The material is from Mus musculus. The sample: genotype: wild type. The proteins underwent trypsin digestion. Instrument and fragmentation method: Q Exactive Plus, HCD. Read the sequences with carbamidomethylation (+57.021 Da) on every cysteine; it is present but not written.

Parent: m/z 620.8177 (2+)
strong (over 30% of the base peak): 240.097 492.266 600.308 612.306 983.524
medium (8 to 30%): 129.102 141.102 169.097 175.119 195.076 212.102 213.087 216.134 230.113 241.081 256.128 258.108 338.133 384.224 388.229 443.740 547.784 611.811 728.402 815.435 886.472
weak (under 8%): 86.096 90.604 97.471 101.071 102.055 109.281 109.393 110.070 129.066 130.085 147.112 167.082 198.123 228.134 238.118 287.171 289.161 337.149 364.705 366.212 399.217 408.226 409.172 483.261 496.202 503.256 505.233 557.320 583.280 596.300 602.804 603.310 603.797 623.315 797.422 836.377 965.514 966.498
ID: QEPASKPDVNR
Certainty: firm, 99%
Molecular formula: C51H85N17O19; Cleavages seen: 9 of 10; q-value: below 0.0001; Protein match: Proline-rich transmembrane protein 2 (Prrt2, E9PUL5); Position in protein: 108-118; Taxon: Mus musculus; Observed mass: 1239.621 Da; Order not fixed by the main ion series: Q1-E2
Fragment ions: 175.12 y(1); 289.16 y(2); 388.23 y(3); 503.26 y(4); 600.31 y(5); 728.40 y(6); 364.71 y(6)²⁺; 815.44 y(7); 408.23 y(7)²⁺; 886.47 y(8); 443.74 y(8)²⁺; 983.52 y(9); 492.27 y(9)²⁺; 258.11 b(2); 583.28 y(5)-NH3; 797.42 y(7)-H2O; 399.22 y(7)-H2O²⁺; 965.51 y(9)-H2O; 966.50 y(9)-NH3; 483.26 y(9)-H2O²⁺; 547.78 y(10)-H2O²⁺; 240.10 b(2)-H2O; 241.08 b(2)-NH3; 337.15 b(3)-H2O; 338.13 b(3)-NH3; 409.17 b(4)-NH3; 496.20 b(5)-NH3; 623.32 b(6)-H2O; 836.38 b(8)-NH3; 101.07 a(1); 230.11 a(2); 611.81 p-H2O²⁺; 612.31 p-NH3²⁺; 141.10 int(PA-CO); 169.10 int(PA); 198.12 int(SK-H2O); 213.09 int(PD); 216.13 int(SK); 238.12 int(PAS-H2O); 256.13 int(PAS); 287.17 int(ASK); 384.22 int(PASK); 596.30 int(PASKPD); 102.06 immonium E